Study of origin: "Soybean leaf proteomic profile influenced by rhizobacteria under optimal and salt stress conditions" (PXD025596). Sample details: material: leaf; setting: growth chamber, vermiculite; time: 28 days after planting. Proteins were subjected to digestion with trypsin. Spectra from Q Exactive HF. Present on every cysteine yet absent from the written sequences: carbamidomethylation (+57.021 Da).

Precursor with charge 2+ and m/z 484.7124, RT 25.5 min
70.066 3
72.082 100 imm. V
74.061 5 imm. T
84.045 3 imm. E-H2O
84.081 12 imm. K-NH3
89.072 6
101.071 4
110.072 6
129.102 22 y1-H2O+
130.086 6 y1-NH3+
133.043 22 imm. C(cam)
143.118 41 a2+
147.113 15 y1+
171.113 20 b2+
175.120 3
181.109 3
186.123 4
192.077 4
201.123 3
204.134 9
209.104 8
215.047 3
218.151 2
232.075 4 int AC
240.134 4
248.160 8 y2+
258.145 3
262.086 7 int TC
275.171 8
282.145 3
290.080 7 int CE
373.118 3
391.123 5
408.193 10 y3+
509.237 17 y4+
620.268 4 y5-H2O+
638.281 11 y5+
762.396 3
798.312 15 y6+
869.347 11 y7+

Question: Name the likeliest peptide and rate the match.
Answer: {"VACETCTK": 0.99}